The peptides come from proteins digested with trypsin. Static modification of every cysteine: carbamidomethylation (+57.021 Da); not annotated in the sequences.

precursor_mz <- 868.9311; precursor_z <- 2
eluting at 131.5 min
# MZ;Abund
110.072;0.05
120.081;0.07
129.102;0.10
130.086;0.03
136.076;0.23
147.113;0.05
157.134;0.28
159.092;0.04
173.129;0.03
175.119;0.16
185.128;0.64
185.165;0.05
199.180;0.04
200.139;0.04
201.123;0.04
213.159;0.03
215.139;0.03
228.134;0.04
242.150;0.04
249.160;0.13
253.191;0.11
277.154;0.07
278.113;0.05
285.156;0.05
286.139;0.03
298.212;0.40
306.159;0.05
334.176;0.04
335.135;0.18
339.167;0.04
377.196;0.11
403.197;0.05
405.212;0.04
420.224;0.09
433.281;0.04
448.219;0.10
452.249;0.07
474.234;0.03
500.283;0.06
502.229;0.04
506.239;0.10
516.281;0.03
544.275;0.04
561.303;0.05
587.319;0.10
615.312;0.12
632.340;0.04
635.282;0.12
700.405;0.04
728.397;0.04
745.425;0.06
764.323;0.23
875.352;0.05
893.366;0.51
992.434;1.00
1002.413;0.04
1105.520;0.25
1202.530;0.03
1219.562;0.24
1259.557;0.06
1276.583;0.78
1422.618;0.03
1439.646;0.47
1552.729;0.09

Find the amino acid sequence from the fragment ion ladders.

The precursor at m/z 868.9311 with charge 2+ has a neutral mass of 1735.848 Da.

y series, C-terminal residue first, counted from water plus a proton (19.018):
y1 175.119: +156.101 = R
y2 306.159: +131.040 = M
y3 377.196: +71.037 = A
y4 506.239: +129.043 = E
y5 635.282: +129.043 = E
y6 764.323: +129.041 = E
y7 893.366: +129.043 = E
y8 992.434: +99.068 = V
y9 1105.520: +113.086 = L/I
y10 1219.562: +114.042 = N
y11 1276.583: +57.021 = G
y12 1439.646: +163.063 = Y
y13 1552.729: +113.083 = L/I
Difference between MH+ and the last y ion: 184.13 = a gap, perhaps A + L/I

For the b series, read from the N-terminus and start from a proton (1.007):
b2 185.128: +184.121 = a gap, perhaps A + L/I
b3 298.212: +113.084 = L/I
b 632.340: +334.128 = residues not identified by this step
b 745.425: +113.085 = L/I

Together the steps give [gap 184.121]LYGNLVEEEEAMR, with each open stretch written as its mass. L stands for leucine or isoleucine, which have the same mass.

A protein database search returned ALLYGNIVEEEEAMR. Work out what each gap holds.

- AL: calculated 184.121, observed 184.121
Total: 1735.845 Da calculated, 1735.848 Da from the precursor.

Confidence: 0.99
Explained peaks:
- Imm-Y, 136.076
- a2, 157.134
- y1, 175.119
- b2, 185.128
- internal IV-CO, 185.165
- internal NI-CO, 200.139
- internal IV, 213.159
- internal NI, 228.134
- internal LY-CO, 249.160
- internal LY, 277.154
- internal GNI, 285.156
- b3, 298.212
- y2, 306.159
- internal LYG, 334.176
- internal YGN, 335.135
- y3, 377.196
- internal LYGN, 448.219
- b5-H2O, 500.283
- y4, 506.239
- b6-NH3, 615.312
- b6, 632.340
- y5, 635.282
- b7-NH3, 728.397
- b7, 745.425
- y6, 764.323
- y7-H2O, 875.352
- y7, 893.366
- y8, 992.434
- y9, 1105.520
- y10-NH3, 1202.530
- y10, 1219.562
- y11-NH3, 1259.557
- y11, 1276.583
- y12-NH3, 1422.618
- y12, 1439.646
- y13, 1552.729